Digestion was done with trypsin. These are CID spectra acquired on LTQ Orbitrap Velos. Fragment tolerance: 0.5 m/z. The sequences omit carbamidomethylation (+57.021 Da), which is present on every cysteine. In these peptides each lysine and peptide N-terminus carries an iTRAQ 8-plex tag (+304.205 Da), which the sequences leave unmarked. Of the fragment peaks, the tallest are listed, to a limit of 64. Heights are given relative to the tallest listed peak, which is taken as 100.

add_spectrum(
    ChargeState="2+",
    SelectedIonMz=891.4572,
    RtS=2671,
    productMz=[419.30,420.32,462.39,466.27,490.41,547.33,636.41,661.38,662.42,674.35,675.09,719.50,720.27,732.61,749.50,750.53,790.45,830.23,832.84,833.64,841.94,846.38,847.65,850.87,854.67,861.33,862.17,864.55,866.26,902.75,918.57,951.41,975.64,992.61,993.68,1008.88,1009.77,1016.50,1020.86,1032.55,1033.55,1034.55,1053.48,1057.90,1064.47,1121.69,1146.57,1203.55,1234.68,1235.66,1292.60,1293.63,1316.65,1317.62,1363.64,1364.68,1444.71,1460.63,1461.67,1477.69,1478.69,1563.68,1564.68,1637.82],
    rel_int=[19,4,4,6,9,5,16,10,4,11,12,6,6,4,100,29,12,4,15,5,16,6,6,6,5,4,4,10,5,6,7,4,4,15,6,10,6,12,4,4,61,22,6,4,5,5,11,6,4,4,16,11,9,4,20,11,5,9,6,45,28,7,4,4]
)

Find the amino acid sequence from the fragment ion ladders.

The precursor sits at m/z 891.4572 with charge 2+, so the neutral mass is 1780.900 Da.

y-ion ladder, read starting at the C-terminus, from H2O plus a proton (19.018):
y(n) 466.27: +447.25 = an open gap
y(n) 636.41: +170.14 = possibly A + V, or G + L/I (order not shown)
y(n) 749.50: +113.09 = L/I
y(n) 864.55: +115.05 = D
y(n) 992.61: +128.06 = Q
y(n) 1121.69: +129.08 = E
y(n) 1292.60: +170.91 = possibly G + N (order not shown)
y(n) 1363.64: +71.04 = A
Delta (MH+ - last y): 418.27 = N with the terminal +304.21

b fragments, read from the N-terminus, starting with one proton (1.007):
b1 419.30: +418.29 = N with the terminal +304.21
b2 490.41: +71.11 = A
b3 547.33: +56.92 = G
b4 661.38: +114.05 = N
b5 790.45: +129.07 = E
b6 918.57: +128.12 = Q
b7 1033.55: +114.98 = D
b8 1146.57: +113.02 = L/I
b9 1203.55: +56.98 = G
b10 1316.65: +113.10 = L/I
b11 1444.71: +128.06 = Q
The last b ion falls 319.19 short of MH+ minus water, which corresponds to possibly R + Y (order not shown)

Together the steps give NAGNEQDLGLQ<gap 319.19>, with each open stretch written as its mass. Each L may be isoleucine.

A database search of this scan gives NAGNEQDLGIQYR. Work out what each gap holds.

- YR: calculated 319.164, observed 319.19
Total: 1780.901 Da calculated, 1780.900 Da from the precursor.

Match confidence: 99%
Marked peaks: y6 = 749.50; b7 = 1033.55; y6 13C = 750.53; b7 13C = 1034.55; y12 = 1363.64; b1 = 419.30; y5 = 636.41; y11 = 1292.60; y8 = 992.61; b5 = 790.45; b7-NH3 = 1016.50; y11 13C = 1293.63; y12 13C = 1364.68; b8 = 1146.57; y7 = 864.55; b4 = 661.38; b10 = 1316.65; b2 = 490.41; b6 = 918.57; y3 = 466.27; b9 = 1203.55; y8 13C = 993.68; y9 = 1121.69; b11 = 1444.71; b3 = 547.33; a2 = 462.39; b1 13C = 420.32; b4 13C = 662.42; b10 13C = 1317.62